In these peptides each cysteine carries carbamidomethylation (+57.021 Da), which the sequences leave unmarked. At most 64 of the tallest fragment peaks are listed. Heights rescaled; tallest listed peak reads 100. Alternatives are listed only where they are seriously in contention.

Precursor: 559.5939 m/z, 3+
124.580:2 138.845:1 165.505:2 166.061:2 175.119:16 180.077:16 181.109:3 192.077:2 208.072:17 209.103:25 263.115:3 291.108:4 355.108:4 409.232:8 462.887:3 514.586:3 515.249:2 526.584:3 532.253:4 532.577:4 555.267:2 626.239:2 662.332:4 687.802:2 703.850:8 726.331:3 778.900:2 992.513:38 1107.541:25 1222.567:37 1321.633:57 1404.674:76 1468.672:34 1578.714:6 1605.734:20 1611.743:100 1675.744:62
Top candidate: AHM(ox)VDDAQNNRPHR
Posterior probability: 0.99
Mass error: +0.1 ppm; Intensity explained: 57%; Bond coverage: 8 of 13; Neutral mass: 1675.760 Da; Residues whose order the peaks leave open: A7-R11, P12-H13
Peak labels:
175.119 y1
181.109 a2
209.103 b2
409.232 y3
726.331 y12-NH3++
992.513 y8
1107.541 y9
1222.567 y10
1321.633 y11
1404.674 y12-CH4SO
1468.672 y12
1605.734 y13

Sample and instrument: The study's record names Spodoptera frugiperda and Trichoplusia ni. The protein sample was treated with trypsin for digestion. Peaks come from MaxQuant's processed lists, in which most multiply charged fragments are given as 1+.